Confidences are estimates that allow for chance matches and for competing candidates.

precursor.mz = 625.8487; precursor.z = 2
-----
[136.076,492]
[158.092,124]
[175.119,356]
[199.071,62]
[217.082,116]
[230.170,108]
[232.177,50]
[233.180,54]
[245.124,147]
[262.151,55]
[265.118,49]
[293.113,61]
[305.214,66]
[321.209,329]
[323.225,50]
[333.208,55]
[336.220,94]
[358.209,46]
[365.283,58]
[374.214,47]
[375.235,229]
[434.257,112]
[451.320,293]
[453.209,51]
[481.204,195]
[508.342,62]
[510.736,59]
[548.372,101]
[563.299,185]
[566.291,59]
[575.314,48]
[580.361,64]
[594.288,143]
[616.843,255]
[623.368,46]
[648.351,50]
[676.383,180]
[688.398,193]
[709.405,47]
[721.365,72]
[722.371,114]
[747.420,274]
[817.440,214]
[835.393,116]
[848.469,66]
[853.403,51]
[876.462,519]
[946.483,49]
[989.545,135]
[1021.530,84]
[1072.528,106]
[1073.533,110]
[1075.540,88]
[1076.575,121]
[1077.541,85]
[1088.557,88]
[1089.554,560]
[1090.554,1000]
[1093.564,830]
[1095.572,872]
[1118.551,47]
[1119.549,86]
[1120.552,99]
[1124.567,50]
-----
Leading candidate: [TMTpro]-EELAELSR 99%
Elemental formula: C47[13C]7H92N12[15N]2O19
Theoretical neutral mass: 1249.6839 Da
Precursor error: -0.8 ppm
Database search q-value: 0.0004
Protein match: Tetratricopeptide repeat protein 19, mitochondrial (Ttc19, Q8CC21)
Location: 352-359
Labelled peaks: {"y1": 175.119, "y2": 262.151, "y3": 375.235, "y5": 575.314, "y6": 688.398, "y7": 817.440, "b1": 434.257, "b2": 563.299, "b3": 676.383, "b4": 747.420, "b5": 876.462, "b6": 989.545, "b7": 1076.575, "y1-NH3": 158.092, "y2-NH3": 245.124, "y3-NH3": 358.209, "a5": 848.469, "prec-H2O 2+": 616.843, "whole tag": 305.214}

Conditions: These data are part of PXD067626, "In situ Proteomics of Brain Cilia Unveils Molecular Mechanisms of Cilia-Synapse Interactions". The biological source of the sample is Mus musculus. Recorded for this sample: extract: streptavidin-enriched biotinylated proteins; fraction: fraction 1. Cleaved with trypsin. Peptide fragmentation: HCD.